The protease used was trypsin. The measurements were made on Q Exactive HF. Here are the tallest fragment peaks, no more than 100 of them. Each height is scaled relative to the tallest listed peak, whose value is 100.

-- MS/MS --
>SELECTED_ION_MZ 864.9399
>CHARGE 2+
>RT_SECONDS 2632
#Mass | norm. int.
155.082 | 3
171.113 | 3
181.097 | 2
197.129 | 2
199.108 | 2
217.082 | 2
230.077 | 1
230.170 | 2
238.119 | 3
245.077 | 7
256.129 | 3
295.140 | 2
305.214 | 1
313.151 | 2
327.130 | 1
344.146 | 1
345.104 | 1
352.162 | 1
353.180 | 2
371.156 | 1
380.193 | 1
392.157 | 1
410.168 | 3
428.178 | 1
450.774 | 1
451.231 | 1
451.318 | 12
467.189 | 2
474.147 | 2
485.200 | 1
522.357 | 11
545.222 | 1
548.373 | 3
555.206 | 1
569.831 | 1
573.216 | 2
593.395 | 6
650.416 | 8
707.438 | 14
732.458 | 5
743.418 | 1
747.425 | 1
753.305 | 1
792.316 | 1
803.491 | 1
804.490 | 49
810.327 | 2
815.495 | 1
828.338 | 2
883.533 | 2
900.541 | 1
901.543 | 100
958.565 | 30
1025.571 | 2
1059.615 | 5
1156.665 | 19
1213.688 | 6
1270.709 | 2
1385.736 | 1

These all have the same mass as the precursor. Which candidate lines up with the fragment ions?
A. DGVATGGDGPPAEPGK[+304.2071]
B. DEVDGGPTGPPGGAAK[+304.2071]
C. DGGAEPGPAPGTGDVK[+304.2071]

Result: B, DEVDGGPTGPPGGAAK[+304.2071].

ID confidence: firm
Fragment assignments: y1 (451.318), y2 (522.357), y3 (593.395), y4 (650.416), y5 (707.438), y6 (804.490), y7 (901.543), y8 (958.565), y9 (1059.615), y10 (1156.665), y11 (1213.688), y12 (1270.709), y13 (1385.736), b2 (245.077), b3 (344.146), b6 (573.216), b9 (828.338), y10-H2O++ (569.831), b6-H2O (555.206), b8-H2O (753.305), b9-H2O (810.327), a2 (217.082), a6 (545.222), internal GP (155.082), internal PT-CO (171.113), internal PT-H2O (181.097), internal PT (199.108), internal DGG (230.077), internal GPT-H2O (238.119), internal GPT (256.129), internal GGPT (313.151), internal DGGP (327.130), internal PTGP (353.180), internal PPGGA (380.193), internal PPGGAA (451.231), whole tag (305.214)